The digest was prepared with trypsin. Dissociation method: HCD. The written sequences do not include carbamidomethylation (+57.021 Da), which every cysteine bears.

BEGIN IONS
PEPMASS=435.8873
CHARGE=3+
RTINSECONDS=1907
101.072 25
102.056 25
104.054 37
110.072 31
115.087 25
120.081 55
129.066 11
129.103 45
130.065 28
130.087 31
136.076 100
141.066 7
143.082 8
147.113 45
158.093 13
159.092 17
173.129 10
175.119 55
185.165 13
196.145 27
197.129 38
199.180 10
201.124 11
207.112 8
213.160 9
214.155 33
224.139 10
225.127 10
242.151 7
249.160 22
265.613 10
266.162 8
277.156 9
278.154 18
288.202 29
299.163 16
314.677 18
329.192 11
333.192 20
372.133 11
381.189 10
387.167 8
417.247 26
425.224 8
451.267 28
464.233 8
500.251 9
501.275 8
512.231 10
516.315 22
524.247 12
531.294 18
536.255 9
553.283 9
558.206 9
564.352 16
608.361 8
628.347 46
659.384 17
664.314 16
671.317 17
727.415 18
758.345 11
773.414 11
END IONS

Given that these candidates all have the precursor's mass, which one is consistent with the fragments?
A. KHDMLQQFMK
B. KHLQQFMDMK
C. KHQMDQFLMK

Selected: A, KHDMLQQFMK. Matched b and y fragment ions: 7 for A, 3 for B and 3 for C.

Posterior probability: 99%
Fragment matches:
ion	m/z
imm F	120.081
y1-H2O	129.103
y1	147.113
imm M	104.054
y1-NH3	130.087
imm H	110.072
imm Q	101.072
y2	278.154
y5-NH3	664.314
b4	512.231
b3	381.189
y4-NH3	536.255
y4	553.283
y3	425.224
b2	266.162